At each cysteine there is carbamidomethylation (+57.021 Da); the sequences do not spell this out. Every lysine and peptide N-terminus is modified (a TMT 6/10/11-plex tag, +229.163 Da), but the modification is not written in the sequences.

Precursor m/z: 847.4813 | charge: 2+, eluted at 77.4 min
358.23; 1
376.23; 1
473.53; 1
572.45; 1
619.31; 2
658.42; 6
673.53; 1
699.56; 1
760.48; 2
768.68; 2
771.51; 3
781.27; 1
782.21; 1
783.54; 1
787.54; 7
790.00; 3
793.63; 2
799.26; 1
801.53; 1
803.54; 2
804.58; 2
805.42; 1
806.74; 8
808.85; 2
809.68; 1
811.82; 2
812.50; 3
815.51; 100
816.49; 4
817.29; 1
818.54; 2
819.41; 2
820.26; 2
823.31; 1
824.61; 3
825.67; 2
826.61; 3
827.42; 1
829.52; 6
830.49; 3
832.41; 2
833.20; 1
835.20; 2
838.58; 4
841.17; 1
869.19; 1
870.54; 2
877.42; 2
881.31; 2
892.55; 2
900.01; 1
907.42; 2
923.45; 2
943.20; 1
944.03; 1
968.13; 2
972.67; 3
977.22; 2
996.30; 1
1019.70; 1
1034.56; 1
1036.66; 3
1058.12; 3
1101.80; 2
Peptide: QANDLVSTLM[+15.9949]K
Estimated confidence: fairly confident, 90%
Modified residues: oxidation on M10 | Chemical formula: C67[13C]8H130N16[15N]2O23S | Matched intensity: 9% | Backbone bonds with an ion: 3 of 10 | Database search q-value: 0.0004 | From protein: Unconventional myosin-Ie (MYO1E, Q12965) | Position in protein: 568-578
Fragment annotation: 658.42 is b4; 771.51 is b5; 824.61 is y5; 825.67 is y5+i; 838.58 is precursor-H2O^2; 870.54 is b6; 1036.66 is y7

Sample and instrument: Organism: Homo sapiens. Conditions of this sample: fraction: 17. Digestion: trypsin. Instrument and fragmentation method: Orbitrap Fusion Lumos, CID. Expect fragment mass errors of up to 0.5 m/z.